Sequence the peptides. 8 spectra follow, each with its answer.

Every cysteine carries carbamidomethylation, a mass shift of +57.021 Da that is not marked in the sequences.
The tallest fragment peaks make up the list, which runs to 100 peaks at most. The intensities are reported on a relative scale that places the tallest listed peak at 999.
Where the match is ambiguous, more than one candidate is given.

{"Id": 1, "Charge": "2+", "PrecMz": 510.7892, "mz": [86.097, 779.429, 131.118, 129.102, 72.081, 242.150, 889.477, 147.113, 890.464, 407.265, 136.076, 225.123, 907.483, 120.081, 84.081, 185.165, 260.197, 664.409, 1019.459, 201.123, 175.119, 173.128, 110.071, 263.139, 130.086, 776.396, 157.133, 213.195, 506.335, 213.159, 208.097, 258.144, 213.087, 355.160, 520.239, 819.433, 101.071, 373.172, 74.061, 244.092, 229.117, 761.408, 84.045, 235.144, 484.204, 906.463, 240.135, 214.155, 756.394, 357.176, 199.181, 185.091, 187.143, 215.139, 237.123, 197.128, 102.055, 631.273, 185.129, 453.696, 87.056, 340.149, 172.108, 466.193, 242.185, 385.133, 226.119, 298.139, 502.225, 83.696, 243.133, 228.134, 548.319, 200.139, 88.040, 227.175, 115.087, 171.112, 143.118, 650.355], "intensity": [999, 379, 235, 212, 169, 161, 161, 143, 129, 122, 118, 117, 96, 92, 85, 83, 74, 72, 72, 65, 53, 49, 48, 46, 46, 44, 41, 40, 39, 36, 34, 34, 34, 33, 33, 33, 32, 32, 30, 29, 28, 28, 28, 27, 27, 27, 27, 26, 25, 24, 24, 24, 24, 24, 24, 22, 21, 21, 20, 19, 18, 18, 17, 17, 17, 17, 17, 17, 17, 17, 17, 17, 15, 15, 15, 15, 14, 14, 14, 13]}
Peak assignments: 72.081 (V immonium), 74.061 (T immonium), 84.045 (Q-NH3 immonium), 84.081 (K-NH3 immonium), 86.097 (L/I immonium), 88.040 (D immonium), 101.071 (Q immonium), 120.081 (F immonium), 129.102 (y1-H2O), 130.086 (y1-NH3), 147.113 (y1), 173.128 (int. TV-CO), 201.123 (int. TV), 214.155 (a2), 225.123 (b2-NH3), 240.135 (int. GTV-H2O), 242.150 (b2), 242.185 (y2-H2O), 244.092 (int. QD), 258.144 (int. GTV), 260.197 (y2), 340.149 (b3-NH3), 357.176 (b3), 373.172 (int. DGTV), 407.265 (y3), 506.335 (y4), 664.409 (y6), 779.429 (y7), 889.477 (y8-H2O), 890.464 (y8-NH3), 907.483 (y8)
Putative peptide: LQDGTVFLK
ID confidence: 0.99
Other candidates: nothing close

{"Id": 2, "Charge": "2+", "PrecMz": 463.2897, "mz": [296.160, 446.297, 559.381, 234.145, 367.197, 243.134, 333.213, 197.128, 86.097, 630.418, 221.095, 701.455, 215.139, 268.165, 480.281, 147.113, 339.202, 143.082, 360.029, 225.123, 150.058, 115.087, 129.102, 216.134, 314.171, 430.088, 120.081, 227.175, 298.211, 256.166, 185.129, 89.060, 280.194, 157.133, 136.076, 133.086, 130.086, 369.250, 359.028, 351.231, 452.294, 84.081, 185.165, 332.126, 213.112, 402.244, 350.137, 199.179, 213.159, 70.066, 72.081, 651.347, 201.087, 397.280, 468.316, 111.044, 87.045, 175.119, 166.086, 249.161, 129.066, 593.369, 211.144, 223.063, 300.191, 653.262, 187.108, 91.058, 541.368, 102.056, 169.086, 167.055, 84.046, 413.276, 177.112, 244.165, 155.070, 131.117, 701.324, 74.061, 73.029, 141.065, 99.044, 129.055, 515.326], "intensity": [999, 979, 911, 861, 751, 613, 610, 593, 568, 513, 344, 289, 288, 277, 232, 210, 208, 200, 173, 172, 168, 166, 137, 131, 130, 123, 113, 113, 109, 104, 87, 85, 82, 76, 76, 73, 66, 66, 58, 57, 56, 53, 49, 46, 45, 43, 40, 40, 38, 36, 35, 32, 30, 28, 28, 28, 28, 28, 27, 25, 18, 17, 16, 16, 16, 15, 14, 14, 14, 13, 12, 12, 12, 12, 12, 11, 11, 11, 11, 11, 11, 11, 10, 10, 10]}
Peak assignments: 72.081 (V immonium), 84.046 (a1), 84.081 (K-NH3 immonium), 86.097 (L/I immonium), 115.087 (int. AA-CO), 129.102 (y1-H2O), 130.086 (y1-NH3), 143.082 (int. AA), 147.113 (y1), 157.133 (int. LA-CO), 185.129 (int. LA), 185.165 (int. LV-CO), 187.108 (int. VS), 197.128 (a2), 199.179 (int. LL-CO), 213.159 (int. LV), 215.139 (y4-NH3++), 216.134 (y2-H2O), 225.123 (b2), 227.175 (int. LL), 234.145 (y2), 256.166 (int. LAA), 268.165 (a3), 280.194 (y5++), 296.160 (b3), 298.211 (int. ALL), 300.191 (int. LVS), 333.213 (y3), 339.202 (a4), 351.231 (y7++), 367.197 (b4), 369.250 (int. LAAL), 397.280 (int. ALLV), 413.276 (int. LLVS), 446.297 (y4), 480.281 (b5), 541.368 (y5-H2O), 559.381 (y5), 593.369 (b6), 630.418 (y6), 701.455 (y7)
Putative peptide: [Gln->pyro-Glu]-QLAALLVSK
ID confidence: 0.99
Other candidates: nothing close

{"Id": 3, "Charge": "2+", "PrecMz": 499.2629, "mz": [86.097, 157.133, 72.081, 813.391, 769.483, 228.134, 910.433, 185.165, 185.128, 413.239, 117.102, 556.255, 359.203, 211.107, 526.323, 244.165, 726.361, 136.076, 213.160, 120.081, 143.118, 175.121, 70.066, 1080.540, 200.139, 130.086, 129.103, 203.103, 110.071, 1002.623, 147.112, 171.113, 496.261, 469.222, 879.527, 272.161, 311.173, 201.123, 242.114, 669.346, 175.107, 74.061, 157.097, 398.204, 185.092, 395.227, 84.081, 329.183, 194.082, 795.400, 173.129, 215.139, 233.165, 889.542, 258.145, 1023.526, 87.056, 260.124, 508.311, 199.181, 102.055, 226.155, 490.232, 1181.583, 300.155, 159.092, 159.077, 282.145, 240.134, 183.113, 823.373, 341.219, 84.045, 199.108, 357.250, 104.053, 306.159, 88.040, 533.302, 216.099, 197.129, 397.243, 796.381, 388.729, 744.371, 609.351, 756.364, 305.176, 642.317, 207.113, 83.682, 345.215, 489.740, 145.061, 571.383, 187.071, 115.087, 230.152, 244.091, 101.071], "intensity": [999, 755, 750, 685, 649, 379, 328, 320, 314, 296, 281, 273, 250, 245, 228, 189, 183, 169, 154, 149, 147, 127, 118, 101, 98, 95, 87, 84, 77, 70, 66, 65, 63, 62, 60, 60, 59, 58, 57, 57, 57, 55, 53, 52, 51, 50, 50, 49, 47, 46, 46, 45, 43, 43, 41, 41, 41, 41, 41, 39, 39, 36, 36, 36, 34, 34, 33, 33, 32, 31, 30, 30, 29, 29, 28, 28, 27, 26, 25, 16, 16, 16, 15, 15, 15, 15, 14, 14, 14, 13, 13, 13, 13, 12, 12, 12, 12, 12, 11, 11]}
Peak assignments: 86.097 (L/I immonium), 104.053 (M immonium), 136.076 (Y immonium), 157.133 (a2), 175.121 (y1), 185.128 (b2), 240.134 (int. LSG-H2O), 244.165 (a3), 258.145 (int. LSG), 272.161 (b3), 306.159 (y2), 311.173 (b4-H2O), 329.183 (b4), 469.222 (y3), 556.255 (y4), 726.361 (y6), 813.391 (y7)
Putative peptide: ALSGISYMR
ID confidence: 0.99
Other candidates: nothing close

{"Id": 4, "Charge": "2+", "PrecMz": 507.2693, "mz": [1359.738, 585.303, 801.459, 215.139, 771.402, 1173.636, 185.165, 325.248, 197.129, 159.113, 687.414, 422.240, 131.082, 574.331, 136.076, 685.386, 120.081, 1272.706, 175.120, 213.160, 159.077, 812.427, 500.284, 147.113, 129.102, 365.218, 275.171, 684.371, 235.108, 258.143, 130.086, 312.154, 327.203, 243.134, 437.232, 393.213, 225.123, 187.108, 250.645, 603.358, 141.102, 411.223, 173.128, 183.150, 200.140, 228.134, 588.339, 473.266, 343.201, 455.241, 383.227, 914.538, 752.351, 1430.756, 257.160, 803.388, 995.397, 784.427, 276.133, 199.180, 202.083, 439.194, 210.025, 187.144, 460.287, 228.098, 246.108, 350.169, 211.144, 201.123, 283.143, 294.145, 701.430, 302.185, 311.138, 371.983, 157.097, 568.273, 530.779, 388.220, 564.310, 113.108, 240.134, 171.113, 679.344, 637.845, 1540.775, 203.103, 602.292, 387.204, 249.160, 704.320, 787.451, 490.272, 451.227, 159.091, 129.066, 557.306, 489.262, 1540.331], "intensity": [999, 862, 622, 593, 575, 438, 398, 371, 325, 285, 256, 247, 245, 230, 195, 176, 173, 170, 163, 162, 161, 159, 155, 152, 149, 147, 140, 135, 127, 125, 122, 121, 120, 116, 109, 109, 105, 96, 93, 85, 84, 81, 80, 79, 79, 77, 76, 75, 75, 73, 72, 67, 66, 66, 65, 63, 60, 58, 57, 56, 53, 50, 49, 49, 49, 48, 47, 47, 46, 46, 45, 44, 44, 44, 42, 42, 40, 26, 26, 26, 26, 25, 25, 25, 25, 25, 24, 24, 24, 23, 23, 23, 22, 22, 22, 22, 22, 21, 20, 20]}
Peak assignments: 120.081 (F immonium), 129.102 (y1-H2O), 130.086 (y1-NH3), 136.076 (Y immonium), 147.113 (y1), 215.139 (a2), 225.123 (b2-H2O), 243.134 (b2), 257.160 (y2-H2O), 258.143 (y2-NH3), 275.171 (y2), 312.154 (b3-H2O), 350.169 (int. SVY), 411.223 (b4-H2O), 422.240 (y3), 568.273 (y4-NH3), 585.303 (y4), 684.371 (y5), 771.402 (y6)
Putative peptide: ELSVYFQK
ID confidence: 0.99
Other candidates: nothing close

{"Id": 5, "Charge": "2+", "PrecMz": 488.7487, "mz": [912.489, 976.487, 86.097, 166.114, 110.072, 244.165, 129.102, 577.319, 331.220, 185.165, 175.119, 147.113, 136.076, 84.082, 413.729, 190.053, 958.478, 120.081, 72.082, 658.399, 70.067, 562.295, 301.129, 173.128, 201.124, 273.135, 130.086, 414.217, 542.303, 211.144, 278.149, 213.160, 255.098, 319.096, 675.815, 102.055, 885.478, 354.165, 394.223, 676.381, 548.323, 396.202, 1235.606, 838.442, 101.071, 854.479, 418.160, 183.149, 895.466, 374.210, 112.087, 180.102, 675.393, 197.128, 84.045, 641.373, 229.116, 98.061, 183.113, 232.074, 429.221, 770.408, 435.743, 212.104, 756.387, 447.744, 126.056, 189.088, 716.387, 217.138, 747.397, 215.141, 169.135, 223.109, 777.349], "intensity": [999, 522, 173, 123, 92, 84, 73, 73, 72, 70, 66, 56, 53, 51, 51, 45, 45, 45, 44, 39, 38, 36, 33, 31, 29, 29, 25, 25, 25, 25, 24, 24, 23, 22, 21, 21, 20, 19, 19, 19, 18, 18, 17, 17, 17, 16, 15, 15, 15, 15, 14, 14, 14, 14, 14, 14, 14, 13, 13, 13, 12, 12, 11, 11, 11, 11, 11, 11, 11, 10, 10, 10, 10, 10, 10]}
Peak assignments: 72.082 (V immonium), 84.045 (E-H2O immonium), 86.097 (L/I immonium), 102.055 (E immonium), 112.087 (R-NH3 immonium), 175.119 (y1), 190.053 (b1), 255.098 (b2-CH4SO), 319.096 (b2), 331.220 (y2), 354.165 (b3-CH4SO), 394.223 (y6++), 418.160 (b3), 429.221 (y3-NH3), 542.303 (y4-NH3), 641.373 (y5-NH3), 658.399 (y5), 770.408 (y6-NH3), 976.487 (prec)
Putative peptide: [Acetyl]-M[Oxidation]EVLDRR
ID confidence: 0.90
Other candidates: nothing close

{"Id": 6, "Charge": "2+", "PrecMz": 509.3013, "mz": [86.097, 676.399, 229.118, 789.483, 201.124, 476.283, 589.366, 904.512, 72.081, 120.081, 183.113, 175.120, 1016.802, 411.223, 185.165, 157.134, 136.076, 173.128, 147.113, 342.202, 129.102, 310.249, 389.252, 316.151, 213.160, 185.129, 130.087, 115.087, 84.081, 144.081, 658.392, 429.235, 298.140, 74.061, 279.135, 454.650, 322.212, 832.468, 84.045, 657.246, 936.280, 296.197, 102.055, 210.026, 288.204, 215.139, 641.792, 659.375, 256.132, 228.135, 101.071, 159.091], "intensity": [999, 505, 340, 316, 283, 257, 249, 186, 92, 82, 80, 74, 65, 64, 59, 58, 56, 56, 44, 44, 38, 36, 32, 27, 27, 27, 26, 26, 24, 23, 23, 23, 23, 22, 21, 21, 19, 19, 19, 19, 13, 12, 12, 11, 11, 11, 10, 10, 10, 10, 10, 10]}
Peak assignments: 74.061 (T immonium), 86.097 (L/I immonium), 175.120 (y1), 201.124 (a2), 215.139 (int. TL), 229.118 (b2), 288.204 (y2), 298.140 (int. DLS-H2O), 316.151 (int. DLS), 342.202 (b3), 389.252 (y3), 411.223 (b4-H2O), 429.235 (b4), 476.283 (y4), 589.366 (y5), 658.392 (y6-H2O), 659.375 (y6-NH3), 676.399 (y6), 789.483 (y7), 904.512 (y8)
Putative peptide: LDLSLSTLR
ID confidence: 0.99
Other candidates: nothing close

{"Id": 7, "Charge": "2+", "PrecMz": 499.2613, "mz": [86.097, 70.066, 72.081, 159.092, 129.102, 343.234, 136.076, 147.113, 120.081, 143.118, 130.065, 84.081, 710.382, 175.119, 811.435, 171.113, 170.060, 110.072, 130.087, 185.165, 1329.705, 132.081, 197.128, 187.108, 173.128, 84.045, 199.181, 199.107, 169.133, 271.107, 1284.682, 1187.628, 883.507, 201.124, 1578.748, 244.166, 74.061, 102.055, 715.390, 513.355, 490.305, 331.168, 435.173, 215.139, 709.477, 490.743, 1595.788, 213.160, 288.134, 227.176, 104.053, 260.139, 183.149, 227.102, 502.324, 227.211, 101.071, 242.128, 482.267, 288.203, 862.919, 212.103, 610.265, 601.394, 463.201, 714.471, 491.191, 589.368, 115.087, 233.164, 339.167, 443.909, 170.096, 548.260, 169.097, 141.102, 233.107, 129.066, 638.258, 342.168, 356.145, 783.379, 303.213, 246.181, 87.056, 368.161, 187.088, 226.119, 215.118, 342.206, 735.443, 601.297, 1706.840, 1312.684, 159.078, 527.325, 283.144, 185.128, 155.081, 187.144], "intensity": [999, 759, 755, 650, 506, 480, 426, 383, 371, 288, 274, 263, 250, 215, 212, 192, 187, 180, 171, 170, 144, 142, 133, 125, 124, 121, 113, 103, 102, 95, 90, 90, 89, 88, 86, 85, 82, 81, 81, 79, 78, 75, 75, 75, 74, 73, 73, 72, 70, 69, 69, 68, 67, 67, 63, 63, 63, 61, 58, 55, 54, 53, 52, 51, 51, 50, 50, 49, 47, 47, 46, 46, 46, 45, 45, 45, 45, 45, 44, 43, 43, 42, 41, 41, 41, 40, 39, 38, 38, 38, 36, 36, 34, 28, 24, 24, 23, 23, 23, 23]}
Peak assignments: 70.066 (P immonium), 72.081 (V immonium), 74.061 (T immonium), 84.081 (K-NH3 immonium), 120.081 (F immonium), 129.102 (y1-H2O), 130.087 (y1-NH3), 136.076 (Y immonium), 147.113 (y1), 159.092 (W immonium), 246.181 (y2), 260.139 (a2), 288.134 (b2), 343.234 (y3), 368.161 (int. GYF), 490.305 (y4), 490.743 (prec-NH3++), 710.382 (y6), 811.435 (y7)
Putative peptide: WTGYFPVK
ID confidence: 0.99
Other candidates: nothing close

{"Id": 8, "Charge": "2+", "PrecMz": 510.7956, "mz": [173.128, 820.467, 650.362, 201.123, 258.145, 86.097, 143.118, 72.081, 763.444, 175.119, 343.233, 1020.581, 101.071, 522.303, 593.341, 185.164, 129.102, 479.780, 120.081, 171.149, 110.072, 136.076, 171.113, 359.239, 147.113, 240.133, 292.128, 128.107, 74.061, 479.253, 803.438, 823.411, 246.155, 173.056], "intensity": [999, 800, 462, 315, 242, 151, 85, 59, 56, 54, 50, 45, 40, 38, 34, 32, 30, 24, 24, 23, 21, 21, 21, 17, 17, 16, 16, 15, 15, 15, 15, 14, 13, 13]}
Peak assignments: 72.081 (V immonium), 74.061 (a1), 86.097 (L/I immonium), 136.076 (Y immonium), 143.118 (int. GI-CO), 171.113 (int. GI), 173.128 (a2), 175.119 (y1), 201.123 (b2), 240.133 (b3-H2O), 246.155 (y2), 258.145 (b3), 292.128 (int. GAY), 359.239 (y3), 522.303 (y4), 593.341 (y5), 650.362 (y6), 763.444 (y7), 803.438 (y8-NH3), 820.467 (y8), 1020.581 (prec)
Putative peptide: TVGIGAYLAR
ID confidence: 0.99
Other candidates: nothing close

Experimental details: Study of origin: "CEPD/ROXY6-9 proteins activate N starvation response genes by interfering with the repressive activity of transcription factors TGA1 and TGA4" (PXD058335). The material is from Arabidopsis thaliana. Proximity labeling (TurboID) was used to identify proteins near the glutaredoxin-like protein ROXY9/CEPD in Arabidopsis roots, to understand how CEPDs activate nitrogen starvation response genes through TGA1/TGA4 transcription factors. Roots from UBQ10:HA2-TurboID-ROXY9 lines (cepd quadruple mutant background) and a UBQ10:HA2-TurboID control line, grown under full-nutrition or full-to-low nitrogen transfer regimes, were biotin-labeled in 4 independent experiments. Peptides were produced with trypsin as the protease. For these measurements the instrument was Q Exactive HF. The peak lists were processed by MaxQuant, which moves fragments of known charge to their 1+ m/z.